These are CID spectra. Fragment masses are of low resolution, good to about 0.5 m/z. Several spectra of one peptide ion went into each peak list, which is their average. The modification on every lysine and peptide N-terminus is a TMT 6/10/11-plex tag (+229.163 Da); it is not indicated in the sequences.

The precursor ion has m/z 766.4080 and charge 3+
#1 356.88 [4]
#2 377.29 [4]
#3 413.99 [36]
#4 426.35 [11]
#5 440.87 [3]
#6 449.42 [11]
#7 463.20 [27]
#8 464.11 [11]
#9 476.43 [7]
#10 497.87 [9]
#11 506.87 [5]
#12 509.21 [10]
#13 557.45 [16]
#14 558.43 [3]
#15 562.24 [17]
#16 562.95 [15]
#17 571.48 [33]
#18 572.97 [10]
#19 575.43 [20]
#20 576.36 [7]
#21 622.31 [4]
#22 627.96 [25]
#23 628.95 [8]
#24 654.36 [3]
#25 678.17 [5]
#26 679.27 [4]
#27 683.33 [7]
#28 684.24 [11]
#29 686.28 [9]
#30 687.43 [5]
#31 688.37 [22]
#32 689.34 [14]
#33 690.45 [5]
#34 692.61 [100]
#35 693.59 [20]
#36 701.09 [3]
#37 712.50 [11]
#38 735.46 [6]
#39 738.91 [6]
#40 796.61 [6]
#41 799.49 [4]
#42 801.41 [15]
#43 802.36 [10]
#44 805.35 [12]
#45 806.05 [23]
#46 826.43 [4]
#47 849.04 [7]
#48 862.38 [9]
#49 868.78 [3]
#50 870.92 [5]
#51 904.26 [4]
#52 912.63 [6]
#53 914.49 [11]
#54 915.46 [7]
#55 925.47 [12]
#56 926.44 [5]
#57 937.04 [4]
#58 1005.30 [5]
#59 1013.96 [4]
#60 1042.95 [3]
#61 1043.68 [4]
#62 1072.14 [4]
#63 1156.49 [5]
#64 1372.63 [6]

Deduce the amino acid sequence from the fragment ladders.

The uncharged mass of the precursor at m/z 766.4080 (3+) is 2296.202 Da.

From the C-terminus, the y series, with water plus one proton (19.018) as its origin:
y ion 426.35: +407.33 = an unresolved gap
y ion 688.37: +262.02 = perhaps D + F, or D + M(+15.99), or M + M, or V + Y (order unknown)
y ion 801.41: +113.04 = L/I
y ion 914.49: +113.08 = L/I
y ion 1043.68: +129.19 = E
y ion 1372.63: +328.95 = an unresolved gap
Gap from the last y ion to MH+: 924.58 = an unresolved gap

The b series goes from the N-terminus, and its starting value is a proton (1.007):
b1 377.29: +376.28 = F with the terminal +229.16
b2 476.43: +99.14 = V
b3 575.43: +99.00 = V
b4 712.50: +137.07 = H
b5 826.43: +113.93 = N
b6 925.47: +99.04 = V

The steps fix FVVHNV(328.95 Da)ELL(262.02 Da)(407.33 Da), where a mass stands for residues that they leave open. L is written for L/I.

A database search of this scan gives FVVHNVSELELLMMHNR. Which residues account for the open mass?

328.95 = SEL (calculated 329.159)
262.02 = MM (calculated 262.081)
407.33 = HNR (calculated 407.203)
The peptide's calculated mass is 2296.202 Da.

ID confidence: almost certain, 99%
Fragment matches: 692.61 (b10++); 413.99 (b5++); 571.48 (b8++); 463.20 (b6++); 627.96 (b9++); 688.37 (y5); 575.43 (b3); 557.45 (b3-H2O or y4); 801.41 (y6); 925.47 (b6); 805.35 (b12++); 914.49 (y7); 712.50 (b4); 426.35 (y3); 476.43 (b2); 915.46 (y7 M+1); 576.36 (b3 M+1); 1372.63 (y11); 796.61 (b12-H2O++); 1005.30 (b15++); 926.44 (b6 M+1); 506.87 (b7++); 1043.68 (y8); 826.43 (b5); 377.29 (b1); 356.88 (b4++)